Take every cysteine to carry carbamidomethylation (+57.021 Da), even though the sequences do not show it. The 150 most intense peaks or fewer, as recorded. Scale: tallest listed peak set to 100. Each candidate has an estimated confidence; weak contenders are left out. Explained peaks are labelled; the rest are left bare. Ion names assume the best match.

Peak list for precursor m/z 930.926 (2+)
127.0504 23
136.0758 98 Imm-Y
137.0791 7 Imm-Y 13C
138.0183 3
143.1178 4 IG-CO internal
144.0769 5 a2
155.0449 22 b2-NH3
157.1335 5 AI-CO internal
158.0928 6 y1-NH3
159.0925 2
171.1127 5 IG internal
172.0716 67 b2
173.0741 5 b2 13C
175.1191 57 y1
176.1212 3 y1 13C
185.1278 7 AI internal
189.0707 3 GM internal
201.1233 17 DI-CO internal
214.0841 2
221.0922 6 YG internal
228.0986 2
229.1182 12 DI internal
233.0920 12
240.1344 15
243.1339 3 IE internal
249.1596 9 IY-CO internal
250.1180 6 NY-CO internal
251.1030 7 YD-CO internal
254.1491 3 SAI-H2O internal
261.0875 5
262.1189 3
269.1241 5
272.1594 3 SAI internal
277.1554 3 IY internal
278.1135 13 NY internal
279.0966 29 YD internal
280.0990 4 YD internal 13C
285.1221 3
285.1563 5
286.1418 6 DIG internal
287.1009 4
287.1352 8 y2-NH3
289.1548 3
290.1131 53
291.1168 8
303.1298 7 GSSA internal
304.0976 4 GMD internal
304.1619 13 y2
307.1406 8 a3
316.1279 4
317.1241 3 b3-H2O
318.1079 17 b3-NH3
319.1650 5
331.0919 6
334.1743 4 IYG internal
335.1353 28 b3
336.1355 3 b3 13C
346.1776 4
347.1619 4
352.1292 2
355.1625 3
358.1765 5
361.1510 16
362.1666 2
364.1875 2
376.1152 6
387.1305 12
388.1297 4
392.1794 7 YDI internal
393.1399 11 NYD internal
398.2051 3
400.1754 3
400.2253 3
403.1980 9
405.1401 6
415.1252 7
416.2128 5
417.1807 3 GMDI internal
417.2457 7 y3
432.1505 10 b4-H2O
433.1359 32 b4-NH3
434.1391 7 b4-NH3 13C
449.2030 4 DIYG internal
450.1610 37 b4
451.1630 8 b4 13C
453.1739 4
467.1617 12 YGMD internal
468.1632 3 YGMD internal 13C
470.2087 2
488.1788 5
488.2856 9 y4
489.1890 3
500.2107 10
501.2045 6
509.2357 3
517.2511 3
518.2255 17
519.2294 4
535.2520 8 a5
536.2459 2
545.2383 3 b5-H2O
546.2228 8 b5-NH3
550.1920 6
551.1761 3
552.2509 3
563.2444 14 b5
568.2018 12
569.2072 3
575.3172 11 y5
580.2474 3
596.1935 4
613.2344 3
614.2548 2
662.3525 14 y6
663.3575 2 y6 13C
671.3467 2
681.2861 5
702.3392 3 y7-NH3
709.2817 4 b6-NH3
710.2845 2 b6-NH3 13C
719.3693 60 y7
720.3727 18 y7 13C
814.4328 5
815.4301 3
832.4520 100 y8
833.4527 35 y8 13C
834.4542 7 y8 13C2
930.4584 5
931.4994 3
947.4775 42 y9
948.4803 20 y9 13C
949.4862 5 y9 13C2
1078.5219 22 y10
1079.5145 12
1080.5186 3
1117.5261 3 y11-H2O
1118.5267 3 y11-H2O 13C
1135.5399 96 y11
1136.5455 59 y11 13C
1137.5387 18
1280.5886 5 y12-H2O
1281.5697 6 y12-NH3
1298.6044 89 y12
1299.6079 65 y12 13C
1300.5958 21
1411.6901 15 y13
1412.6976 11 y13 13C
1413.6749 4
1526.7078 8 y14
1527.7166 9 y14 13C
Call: GNYDIYGMDIGSSAIER
Probability correct: 99%
Alternatives: nothing close
Modified residues: none; Chemical formula: C79H121N21O29S; Monoisotopic mass: 1859.8360 Da; Explained intensity: 76%; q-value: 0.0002; Protein's organism: Proteus mirabilis; Measured neutral mass: 1859.837 Da; Termini: one end was not made by the enzyme

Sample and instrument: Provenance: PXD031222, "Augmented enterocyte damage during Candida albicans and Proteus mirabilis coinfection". Species in the dataset: Candida albicans and Proteus mirabilis HI4320. Conditions of this sample: strain: HI4320; medium: KBM cell culture medium; treatment: none (unconditioned medium); time: 5 h. Digestion protease: trypsin. Data acquired on Q Exactive HF.